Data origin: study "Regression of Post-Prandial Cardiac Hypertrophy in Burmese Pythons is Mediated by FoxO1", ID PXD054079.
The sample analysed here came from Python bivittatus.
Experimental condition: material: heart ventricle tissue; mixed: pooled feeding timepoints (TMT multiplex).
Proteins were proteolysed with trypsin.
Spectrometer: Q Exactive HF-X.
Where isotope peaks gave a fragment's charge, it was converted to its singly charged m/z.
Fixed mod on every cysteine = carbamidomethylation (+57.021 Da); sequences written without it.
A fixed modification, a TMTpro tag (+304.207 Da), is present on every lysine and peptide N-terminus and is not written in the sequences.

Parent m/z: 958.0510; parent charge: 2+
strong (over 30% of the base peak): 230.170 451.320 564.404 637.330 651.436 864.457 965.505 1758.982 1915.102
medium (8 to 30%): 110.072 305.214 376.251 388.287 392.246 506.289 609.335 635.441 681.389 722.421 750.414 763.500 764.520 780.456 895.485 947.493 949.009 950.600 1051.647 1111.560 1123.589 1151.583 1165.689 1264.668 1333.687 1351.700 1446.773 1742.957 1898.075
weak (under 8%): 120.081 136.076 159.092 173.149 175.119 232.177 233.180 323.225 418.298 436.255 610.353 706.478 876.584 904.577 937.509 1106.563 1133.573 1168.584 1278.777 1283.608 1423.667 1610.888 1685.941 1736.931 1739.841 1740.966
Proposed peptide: SNMLNTWISLK 99%
Mods: only the fixed ones; Chemical formula: C74[13C]14H145N17[15N]4O23S; Calculated monoisotopic mass: 1914.0894 Da; Bonds covered: 10 of 10; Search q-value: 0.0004; Protein: Multifunctional protein ADE2 isoform X1 (PAICS, A0A9F2KTK4); Protein positions: 660-670; Organism: Python bivittatus
Peak assignments: 451.320 -> y1, 564.404 -> y2, 651.436 -> y3, 764.520 -> y4, 950.600 -> y5, 1051.647 -> y6, 1165.689 -> y7, 1278.777 -> y8, 392.246 -> b1, 506.289 -> b2, 637.330 -> b3, 750.414 -> b4, 864.457 -> b5, 965.505 -> b6, 1151.583 -> b7, 1264.668 -> b8, 1351.700 -> b9, 947.493 -> b6-H2O, 1133.573 -> b7-H2O, 1333.687 -> b9-H2O, 1446.773 -> b10-H2O, 609.335 -> a3, 722.421 -> a4, 937.509 -> a6, 1123.589 -> a7, 1915.102 -> parent, 159.092 -> Imm-W, 305.214 -> intact tag